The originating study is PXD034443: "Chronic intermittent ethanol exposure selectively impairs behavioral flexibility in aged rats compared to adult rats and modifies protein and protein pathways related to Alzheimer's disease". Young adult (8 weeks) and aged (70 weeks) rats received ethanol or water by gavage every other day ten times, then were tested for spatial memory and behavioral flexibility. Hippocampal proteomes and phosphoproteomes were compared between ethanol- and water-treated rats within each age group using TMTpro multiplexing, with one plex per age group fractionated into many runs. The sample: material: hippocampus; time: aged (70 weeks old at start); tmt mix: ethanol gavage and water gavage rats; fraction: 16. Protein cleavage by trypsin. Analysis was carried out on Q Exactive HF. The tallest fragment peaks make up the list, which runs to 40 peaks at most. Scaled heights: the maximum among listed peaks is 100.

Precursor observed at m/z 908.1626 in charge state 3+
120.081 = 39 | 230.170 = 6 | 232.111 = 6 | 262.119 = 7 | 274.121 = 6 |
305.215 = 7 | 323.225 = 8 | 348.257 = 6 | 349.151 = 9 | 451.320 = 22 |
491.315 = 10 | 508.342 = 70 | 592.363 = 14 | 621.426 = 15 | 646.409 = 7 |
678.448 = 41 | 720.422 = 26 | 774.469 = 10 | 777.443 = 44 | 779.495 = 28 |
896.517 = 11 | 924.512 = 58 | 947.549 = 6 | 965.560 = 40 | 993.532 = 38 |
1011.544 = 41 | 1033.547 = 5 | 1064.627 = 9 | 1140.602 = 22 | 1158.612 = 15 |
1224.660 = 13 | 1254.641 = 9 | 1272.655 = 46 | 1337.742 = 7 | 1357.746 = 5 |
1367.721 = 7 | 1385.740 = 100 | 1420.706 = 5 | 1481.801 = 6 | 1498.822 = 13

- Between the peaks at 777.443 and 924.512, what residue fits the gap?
  Gap: 147.069 | Match: phenylalanine (F) | Residue mass: 147.068

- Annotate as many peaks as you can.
  y1 +K[TMTpro] at 451.320, y2 +G at 508.342, y3 +I at 621.426, y4 +G at 678.448, y5 +T at 779.495, y7 +GE at 965.560, y8 +V at 1064.627, y9 +C[Carbamidomethyl] at 1224.660, y10 +L at 1337.742, b2 +[TMTpro]-SV at 491.315, b3 +T at 592.363, b4 +Q at 720.422, b5 +G at 777.443, b6 +F at 924.512, b7 +S at 1011.544, b8 +F at 1158.612, b9 +N at 1272.655, b10 +I at 1385.740, b11 +L at 1498.822, y7-H2O at 947.549, b7-H2O at 993.532, b8-H2O at 1140.602, b9-H2O at 1254.641, b10-H2O at 1367.721, b11-NH3 at 1481.801, a6 at 896.517, a10 at 1357.746, internal FN at 262.119, internal LC[Carbamidomethyl] at 274.121, internal SFN at 349.151, imm F at 120.081, intact tag at 305.215

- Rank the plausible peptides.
  [TMTpro]-SVTQGFSFNILC[Carbamidomethyl]VGETGIGK[TMTpro] (confidence 0.99)

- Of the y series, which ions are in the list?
  y1, y2, y3, y4, y5, y7, y8, y9 and y10.